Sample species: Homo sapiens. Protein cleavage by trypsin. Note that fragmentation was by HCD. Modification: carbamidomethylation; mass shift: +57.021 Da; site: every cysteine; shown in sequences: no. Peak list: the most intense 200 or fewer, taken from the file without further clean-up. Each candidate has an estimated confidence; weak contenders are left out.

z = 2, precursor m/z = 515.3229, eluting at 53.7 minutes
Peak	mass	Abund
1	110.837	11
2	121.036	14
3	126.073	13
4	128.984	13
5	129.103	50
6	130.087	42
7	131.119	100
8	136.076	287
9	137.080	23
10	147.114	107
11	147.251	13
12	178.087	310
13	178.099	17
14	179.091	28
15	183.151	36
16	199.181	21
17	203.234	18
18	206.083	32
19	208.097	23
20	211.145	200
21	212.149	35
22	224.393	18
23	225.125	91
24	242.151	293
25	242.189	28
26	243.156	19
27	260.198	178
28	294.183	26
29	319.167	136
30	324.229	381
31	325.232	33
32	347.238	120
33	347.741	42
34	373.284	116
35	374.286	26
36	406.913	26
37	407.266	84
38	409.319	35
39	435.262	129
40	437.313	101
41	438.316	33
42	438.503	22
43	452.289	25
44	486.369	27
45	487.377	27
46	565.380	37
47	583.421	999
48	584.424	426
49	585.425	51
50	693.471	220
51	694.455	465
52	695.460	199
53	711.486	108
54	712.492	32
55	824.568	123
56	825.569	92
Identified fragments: y1 = 147.114, y2 = 260.198, y3 = 373.284, y4 = 486.369, y5 = 583.421, y6 = 711.486, y7 = 824.568, b1 = 206.083, b2 = 319.167, y1-H2O = 129.103, y1-NH3 = 130.087, y2-H2O = 242.189, y6-NH3 = 694.455, a1 = 178.087, internal PL-CO = 183.151, internal PL = 211.145, internal IQ = 242.151, internal PLL = 324.229, internal PLLL = 437.313, internal IQPL = 452.289, imm Y = 136.076, imm Y M+1 = 137.080, a1 M+1 = 179.091, internal PL M+1 = 212.149, internal IQ M+1 = 243.156, internal PLL M+1 = 325.232, y3 M+1 = 374.286, internal PLLL M+1 = 438.316, y5 M+1 = 584.424, y5 M+2 = 585.425, y6-NH3 M+1 = 695.460, y6 M+1 = 712.492, y7 M+1 = 825.569
Putative peptide: [+42.0106]-YIQPLLLK (prob. 99%)
Elemental formula: C51H84N10O12
Monoisotopic mass: 1028.6270 Da
Taxon: Homo sapiens
Residues the ladder does not order: none